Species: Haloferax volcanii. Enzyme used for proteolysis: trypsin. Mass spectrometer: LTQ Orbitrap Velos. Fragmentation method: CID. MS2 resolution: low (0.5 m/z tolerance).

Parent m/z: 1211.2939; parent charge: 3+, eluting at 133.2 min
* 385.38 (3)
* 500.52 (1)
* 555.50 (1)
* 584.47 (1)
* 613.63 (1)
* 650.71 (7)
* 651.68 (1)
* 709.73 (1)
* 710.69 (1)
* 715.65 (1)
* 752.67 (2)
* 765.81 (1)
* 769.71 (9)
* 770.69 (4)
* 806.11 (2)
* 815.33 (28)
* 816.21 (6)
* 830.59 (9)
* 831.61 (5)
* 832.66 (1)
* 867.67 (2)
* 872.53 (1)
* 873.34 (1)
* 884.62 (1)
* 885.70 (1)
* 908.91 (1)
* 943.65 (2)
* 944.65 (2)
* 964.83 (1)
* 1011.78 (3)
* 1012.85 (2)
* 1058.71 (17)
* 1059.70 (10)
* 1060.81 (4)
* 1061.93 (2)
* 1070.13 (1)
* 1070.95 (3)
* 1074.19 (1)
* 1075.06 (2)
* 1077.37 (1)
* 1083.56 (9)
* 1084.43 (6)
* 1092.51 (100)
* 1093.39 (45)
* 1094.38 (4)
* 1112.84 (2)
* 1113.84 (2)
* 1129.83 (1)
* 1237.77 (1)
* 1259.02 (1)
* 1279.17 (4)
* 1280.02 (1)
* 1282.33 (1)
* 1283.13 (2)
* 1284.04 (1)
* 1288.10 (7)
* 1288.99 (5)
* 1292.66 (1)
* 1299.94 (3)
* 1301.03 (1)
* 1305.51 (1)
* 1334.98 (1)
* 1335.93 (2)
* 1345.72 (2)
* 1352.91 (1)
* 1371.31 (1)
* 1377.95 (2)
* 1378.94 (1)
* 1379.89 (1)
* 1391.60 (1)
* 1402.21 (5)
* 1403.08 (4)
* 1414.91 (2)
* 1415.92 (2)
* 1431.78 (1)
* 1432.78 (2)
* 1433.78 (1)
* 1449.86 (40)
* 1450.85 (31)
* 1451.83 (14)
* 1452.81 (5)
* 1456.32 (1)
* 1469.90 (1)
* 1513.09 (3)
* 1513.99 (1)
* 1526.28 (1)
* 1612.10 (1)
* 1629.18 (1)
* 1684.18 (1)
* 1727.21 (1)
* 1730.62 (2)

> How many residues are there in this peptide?
Its length is 33 residues.

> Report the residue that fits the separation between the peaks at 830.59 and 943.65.
Subtraction gives 113.06, which matches the residue mass of leucine or isoleucine (L/I) (113.08).

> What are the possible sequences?
VITNRMDIDEFDPSAIADVTEGLTGSDLRLVLR
P(correct): 0.99

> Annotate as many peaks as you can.
y6^2 385.38, y12^2 650.71, y6-NH3 752.67, y6 769.71, y6 isotope 770.69, y15^2 815.33, b7 830.59, b7 isotope 831.61, b8 943.65, b8 isotope 944.65, y9-NH3 1011.78, y9-NH3 isotope 1012.85, b9 1058.71, b9 isotope 1059.70, y21-H2O^2 or y21-NH3^2 1083.56, y21^2 1092.51, y10-NH3 1112.84, y24^2 1288.10, y12 1299.94, y12 isotope 1301.03, y26^2 1402.21, b12 1449.86, b12 isotope 1450.85